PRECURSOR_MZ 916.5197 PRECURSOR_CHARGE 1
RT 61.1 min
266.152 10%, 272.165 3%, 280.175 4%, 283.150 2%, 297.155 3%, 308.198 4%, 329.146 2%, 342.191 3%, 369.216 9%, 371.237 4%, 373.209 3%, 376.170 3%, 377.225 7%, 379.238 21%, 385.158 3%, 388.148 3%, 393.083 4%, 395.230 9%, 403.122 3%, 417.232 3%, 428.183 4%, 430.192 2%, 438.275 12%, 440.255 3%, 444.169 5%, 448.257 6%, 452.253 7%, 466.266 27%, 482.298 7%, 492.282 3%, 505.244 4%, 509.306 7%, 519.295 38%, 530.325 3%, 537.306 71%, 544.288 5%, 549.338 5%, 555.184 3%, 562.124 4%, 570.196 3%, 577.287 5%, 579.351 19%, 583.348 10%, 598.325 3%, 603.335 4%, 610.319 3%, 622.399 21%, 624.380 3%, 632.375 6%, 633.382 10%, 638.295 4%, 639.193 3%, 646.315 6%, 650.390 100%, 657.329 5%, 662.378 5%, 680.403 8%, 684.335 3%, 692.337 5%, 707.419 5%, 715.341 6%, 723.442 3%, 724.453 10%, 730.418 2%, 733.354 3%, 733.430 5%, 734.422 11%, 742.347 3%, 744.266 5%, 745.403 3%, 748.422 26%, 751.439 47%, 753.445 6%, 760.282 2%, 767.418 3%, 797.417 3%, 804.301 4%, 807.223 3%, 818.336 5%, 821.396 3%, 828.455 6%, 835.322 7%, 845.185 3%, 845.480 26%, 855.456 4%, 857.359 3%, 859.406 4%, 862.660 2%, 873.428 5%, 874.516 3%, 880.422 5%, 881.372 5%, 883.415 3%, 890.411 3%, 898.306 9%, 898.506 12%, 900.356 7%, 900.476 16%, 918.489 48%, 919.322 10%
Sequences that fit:
  APPLSAITF, almost certain, 99%
Explained intensity: 57% | Bond coverage: 8 of 8 | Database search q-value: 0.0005 | Protein: Zinc finger and BTB domain-containing protein 21 (ZBTB21, Q9ULJ3) | Position in protein: 1031-1039 | Species: Homo sapiens | Neutral mass: 915.512 Da | Order not fixed by the main ion series: none
Explained peaks: 650.390 b7+; 537.306 b6+; 751.439 b8+; 519.295 b6-H2O+; 466.266 b5+; 748.422 y7+; 845.480 y8+; 622.399 a7+; 379.238 b4+; 579.351 internal-PPLSAI; 438.275 a5+; 898.506 parent-H2O+; 266.152 b3+; 583.348 internal-PLSAIT; 395.230 internal-PPLS; 369.216 internal-PLSA; 509.306 a6+; 482.298 internal-PLSAI; 448.257 b5-H2O+; 632.375 b7-H2O+; 733.430 b8-H2O+; 308.198 internal-PPL; 723.442 a8+; 373.209 internal-SAIT; 272.165 internal-LSA; 730.418 y7-H2O+

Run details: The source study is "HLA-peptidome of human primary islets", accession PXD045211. Source organism: Homo sapiens. Sample details: material: pancreatic islets; clinical group: non-diabetic donor; treatment: none (untreated); extract: HLA class I-bound peptides (W6/32 immunoprecipitation). A protease was not used on the sample before the peptides were measured. Instrument used: timsTOF SCP.